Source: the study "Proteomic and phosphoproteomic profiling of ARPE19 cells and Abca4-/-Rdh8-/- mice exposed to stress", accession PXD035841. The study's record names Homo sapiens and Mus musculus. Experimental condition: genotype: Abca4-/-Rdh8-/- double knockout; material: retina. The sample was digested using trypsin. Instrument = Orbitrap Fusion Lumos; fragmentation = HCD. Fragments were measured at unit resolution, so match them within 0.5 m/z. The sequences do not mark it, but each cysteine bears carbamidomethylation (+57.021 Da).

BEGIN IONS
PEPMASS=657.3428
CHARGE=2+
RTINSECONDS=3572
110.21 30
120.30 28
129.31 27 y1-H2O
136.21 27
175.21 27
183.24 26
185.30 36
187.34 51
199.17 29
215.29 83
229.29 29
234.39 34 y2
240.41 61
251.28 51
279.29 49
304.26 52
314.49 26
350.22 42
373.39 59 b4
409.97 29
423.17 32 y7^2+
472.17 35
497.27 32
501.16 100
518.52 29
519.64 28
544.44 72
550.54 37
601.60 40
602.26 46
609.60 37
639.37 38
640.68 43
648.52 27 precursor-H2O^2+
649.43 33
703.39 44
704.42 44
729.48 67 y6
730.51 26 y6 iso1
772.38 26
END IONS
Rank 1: GSLDPDPIWVSK
Certainty: 0.90
Could also be: n/a
Precursor mass error: +3.6 ppm
Bond coverage: 4 of 11
Precursor neutral mass: 1312.671 Da
Residues whose order the peaks leave open: G1-D4, P7-V10, S11-K12